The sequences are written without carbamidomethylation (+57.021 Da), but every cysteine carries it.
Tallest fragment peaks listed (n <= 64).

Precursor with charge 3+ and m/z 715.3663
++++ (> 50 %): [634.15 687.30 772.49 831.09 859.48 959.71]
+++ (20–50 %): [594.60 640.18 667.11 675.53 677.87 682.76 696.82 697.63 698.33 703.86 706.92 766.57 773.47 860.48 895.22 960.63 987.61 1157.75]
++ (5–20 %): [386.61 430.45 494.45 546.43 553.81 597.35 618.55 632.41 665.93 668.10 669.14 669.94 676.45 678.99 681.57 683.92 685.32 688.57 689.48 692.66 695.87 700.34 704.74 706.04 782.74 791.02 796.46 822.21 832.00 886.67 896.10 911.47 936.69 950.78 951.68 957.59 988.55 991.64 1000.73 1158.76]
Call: LIEKESQESLKSPEENQR
Match confidence: 0.99
Calculated mass: 2143.0757 Da
Precursor error: +0.6 ppm
Matched intensity: 51%
Bond coverage: 10 of 17
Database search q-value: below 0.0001
From protein: Nestin (Nes, P21263)
Position in protein: 850-867
Organism: Rattus norvegicus
Precursor neutral mass: 2143.077 Da
Stretches of unproven order: S6-E8, S9-L10, E15-R18
Peak identities: y7++ = 430.45, y8++ = 494.45, y4+ = 546.43, y10++ = 594.60, y16+++ = 640.18, y5+ = 675.53, y5+ 13C = 676.45, y17+++ or b12-H2O++ = 677.87, b12++ = 687.30, y13++ = 766.57, y6+ = 772.49, y6+ 13C = 773.47, b14-H2O++ = 791.02, y14++ = 831.09, y7+ = 859.48, y7+ 13C = 860.48, y15++ = 895.22, b8+ = 957.59, y16++ = 959.71, y8+ = 987.61, y8+ 13C = 988.55, b10+ = 1157.75, b10+ 13C = 1158.76

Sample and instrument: The sample is from Rattus norvegicus. Conditions of this sample: material: neonatal rat cardiomyocytes, membrane protein fraction. Protease for the digest: trypsin. For these measurements the instrument was Orbitrap Fusion Lumos. MS2 resolution: low (0.5 m/z tolerance).